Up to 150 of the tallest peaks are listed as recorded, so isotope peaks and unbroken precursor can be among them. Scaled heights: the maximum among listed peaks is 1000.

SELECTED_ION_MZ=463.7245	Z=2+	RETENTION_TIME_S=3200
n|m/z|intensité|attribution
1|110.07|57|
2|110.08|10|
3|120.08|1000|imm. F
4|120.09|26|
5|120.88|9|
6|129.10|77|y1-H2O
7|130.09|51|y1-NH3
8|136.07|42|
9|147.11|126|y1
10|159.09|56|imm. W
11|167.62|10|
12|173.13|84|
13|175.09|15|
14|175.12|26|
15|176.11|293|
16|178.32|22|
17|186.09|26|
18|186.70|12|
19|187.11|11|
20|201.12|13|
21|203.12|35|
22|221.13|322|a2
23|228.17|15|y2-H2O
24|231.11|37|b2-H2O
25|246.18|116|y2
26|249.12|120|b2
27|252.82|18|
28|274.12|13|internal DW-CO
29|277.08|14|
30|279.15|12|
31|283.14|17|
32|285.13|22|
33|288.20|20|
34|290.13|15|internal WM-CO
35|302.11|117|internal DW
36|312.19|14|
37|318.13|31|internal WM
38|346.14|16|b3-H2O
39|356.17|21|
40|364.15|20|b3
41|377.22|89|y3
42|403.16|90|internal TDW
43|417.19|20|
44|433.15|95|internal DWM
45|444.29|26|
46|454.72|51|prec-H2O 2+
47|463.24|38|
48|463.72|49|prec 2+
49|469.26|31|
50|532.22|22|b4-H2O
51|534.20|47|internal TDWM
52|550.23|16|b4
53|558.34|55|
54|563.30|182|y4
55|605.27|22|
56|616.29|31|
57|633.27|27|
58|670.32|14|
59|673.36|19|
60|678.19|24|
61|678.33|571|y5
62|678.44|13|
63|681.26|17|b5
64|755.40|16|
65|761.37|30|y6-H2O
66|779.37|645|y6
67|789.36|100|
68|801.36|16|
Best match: FTDWMVK
Confidence: 0.99
Mods: none; Chemical formula: C44H63N9O11S; Theoretical neutral mass: 925.4368 Da; Precursor error: -2.5 ppm; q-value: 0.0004; Precursor neutral mass: 925.434 Da; Residues whose order the peaks leave open: none

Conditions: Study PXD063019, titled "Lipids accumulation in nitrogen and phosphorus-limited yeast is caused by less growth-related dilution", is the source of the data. The study's record names Yarrowia lipolytica and Rhodotorula toruloides. Sample details: strain: IFO0880; material: cells; method: label-free data-dependent acquisition, Orbitrap Fusion Lumos. The enzyme used for digestion was trypsin. How were the ions fragmented? By HCD.